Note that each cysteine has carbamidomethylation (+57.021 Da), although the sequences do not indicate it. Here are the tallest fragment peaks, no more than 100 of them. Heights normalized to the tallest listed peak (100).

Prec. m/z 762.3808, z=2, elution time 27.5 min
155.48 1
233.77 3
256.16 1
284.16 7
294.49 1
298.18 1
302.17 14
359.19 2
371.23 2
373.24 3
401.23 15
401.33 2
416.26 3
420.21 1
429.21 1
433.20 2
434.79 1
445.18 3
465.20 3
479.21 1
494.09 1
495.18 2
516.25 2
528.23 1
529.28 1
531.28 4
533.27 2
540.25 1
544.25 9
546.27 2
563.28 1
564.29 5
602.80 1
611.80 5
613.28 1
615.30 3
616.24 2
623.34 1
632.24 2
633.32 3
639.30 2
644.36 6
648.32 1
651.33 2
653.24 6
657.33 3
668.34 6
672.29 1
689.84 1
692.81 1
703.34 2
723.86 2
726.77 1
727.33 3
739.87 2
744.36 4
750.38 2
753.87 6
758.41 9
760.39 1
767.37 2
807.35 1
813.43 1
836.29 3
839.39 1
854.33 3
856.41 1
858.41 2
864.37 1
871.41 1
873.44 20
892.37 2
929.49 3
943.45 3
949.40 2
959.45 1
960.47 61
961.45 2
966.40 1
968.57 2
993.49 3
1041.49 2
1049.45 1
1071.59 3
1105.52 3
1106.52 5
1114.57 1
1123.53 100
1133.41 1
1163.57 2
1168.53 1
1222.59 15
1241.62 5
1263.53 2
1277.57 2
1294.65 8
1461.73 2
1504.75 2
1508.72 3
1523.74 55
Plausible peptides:
* STLVYSDNIDLQR - near certain
PTMs: none | Molecular formula: C65H106N18O24 | Intensity explained: 69% | Protein: Vacuolar protein 8 (PDIGIT_LOCUS14429, A0A9W4US99) | Position in protein: 61-73 | Termini: one end was not made by the enzyme | Stretches of unproven order: S1-T2, L11-R13
Labelled peaks: [(284.16, "b3-H2O"), (302.17, "b3"), (373.24, "a4"), (401.23, "b4"), (416.26, "y3"), (531.28, "y4"), (564.29, "b5"), (602.80, "y10-H2O(2+)"), (611.80, "y10(2+)"), (623.34, "a6"), (633.32, "b6-H2O"), (644.36, "y5"), (651.33, "b6"), (668.34, "y11(2+)"), (753.87, "parent-NH3(2+)"), (758.41, "y6"), (856.41, "y7-NH3"), (873.44, "y7"), (943.45, "y8-NH3"), (960.47, "y8"), (993.49, "b9"), (1105.52, "y9-H2O"), (1106.52, "y9-NH3"), (1123.53, "y9"), (1222.59, "y10"), (1523.74, "parent")]

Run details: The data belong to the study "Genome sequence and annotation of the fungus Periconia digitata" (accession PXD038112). Biological source: Periconia digitata. Conditions of this sample: strain: Y3 (CNCM I-4278); material: mycelium. The digestion used trypsin. MS instrument: timsTOF Pro.